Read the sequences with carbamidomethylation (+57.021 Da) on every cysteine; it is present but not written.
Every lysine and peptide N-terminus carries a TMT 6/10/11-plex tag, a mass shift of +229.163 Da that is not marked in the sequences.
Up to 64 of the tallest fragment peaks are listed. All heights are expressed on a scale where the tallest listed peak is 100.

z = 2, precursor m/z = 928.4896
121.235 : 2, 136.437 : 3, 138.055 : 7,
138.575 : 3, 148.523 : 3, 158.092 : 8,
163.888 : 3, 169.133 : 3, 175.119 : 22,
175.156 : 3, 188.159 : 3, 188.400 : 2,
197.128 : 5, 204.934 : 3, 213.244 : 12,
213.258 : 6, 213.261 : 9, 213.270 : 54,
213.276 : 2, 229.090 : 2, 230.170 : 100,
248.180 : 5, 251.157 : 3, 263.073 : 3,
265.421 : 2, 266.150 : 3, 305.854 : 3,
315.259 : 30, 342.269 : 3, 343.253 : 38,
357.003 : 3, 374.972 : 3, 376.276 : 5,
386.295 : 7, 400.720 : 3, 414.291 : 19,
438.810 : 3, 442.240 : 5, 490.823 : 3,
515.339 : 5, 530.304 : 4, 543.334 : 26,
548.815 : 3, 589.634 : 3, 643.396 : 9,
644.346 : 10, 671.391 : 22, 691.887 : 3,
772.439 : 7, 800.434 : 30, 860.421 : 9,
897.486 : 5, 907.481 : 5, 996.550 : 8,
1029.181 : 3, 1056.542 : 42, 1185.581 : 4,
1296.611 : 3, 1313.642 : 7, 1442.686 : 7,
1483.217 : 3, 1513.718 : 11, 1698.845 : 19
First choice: LAEQEPVSENANGLR 99%
Mods: only the fixed ones | Molecular formula: C75[13C]4H131N22[15N]O28 | Matched intensity: 69% | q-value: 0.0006 | Observed mass: 1854.965 Da | Residues the ladder does not order: S8-E9, A11-L14
Fragment matches:
* 230.17 = tag ion
* 1056.54 = y10
* 343.25 = b1
* 315.26 = a1
* 800.43 = b5
* 543.33 = b3
* 175.12 = y1
* 671.39 = b4
* 414.29 = b2
* 1513.72 = y14
* 644.35 = y6
* 643.40 = a4
* 860.42 = y8
* 158.09 = y1-17
* 996.55 = b7
* 772.44 = a5
* 386.30 = a2
* 1442.69 = y13
* 1313.64 = y12
* 897.49 = b6
* 442.24 = y4-17
* 197.13 = internal PV
* 515.34 = a3
* 530.30 = y5
* 1185.58 = y11
* 1296.61 = y12-17
* 169.13 = internal PV-28

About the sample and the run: The protease used was trypsin. MS/MS acquired on Q Exactive HF. Processing: isotope clusters collapsed and converted to charge 1; other peaks left as measured.